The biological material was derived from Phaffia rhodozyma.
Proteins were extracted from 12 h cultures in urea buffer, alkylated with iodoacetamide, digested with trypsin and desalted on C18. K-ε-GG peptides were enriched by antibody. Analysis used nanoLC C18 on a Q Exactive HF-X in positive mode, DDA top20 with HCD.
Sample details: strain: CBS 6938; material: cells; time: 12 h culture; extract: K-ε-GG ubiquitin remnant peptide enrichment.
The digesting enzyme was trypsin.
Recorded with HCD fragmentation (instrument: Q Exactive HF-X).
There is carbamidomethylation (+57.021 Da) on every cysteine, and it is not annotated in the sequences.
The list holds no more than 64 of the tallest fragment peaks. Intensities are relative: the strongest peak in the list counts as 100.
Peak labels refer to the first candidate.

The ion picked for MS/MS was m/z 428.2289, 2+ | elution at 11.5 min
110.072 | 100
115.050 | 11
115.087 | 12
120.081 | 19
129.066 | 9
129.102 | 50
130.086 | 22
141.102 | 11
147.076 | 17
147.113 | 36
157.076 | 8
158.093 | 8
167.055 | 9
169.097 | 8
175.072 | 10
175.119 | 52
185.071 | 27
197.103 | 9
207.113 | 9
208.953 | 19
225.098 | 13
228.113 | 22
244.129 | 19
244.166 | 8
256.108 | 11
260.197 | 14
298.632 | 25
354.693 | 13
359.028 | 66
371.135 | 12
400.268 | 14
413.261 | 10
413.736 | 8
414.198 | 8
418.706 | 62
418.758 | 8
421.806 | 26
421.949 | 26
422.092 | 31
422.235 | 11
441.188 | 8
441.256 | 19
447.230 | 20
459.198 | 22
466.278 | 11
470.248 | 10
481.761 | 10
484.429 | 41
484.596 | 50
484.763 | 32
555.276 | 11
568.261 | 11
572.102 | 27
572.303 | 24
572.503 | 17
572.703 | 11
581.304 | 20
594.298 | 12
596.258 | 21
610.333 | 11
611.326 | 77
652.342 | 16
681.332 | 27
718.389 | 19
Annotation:
m/z 147.113: y1
m/z 260.197: y2
m/z 718.389: y6
m/z 225.098: b2
m/z 459.198: b4
m/z 596.258: b5
m/z 298.632: b5++
m/z 129.102: y1-H2O
m/z 130.086: y1-NH3
m/z 441.188: b4-H2O
m/z 197.103: a2
m/z 568.261: a5
m/z 110.072: immonium H
m/z 120.081: immonium F
Peptide matches:
- HSSFHLK | 98%
Modifications: none
Precursor error: +3.9 ppm
Bond coverage: 5 of 6
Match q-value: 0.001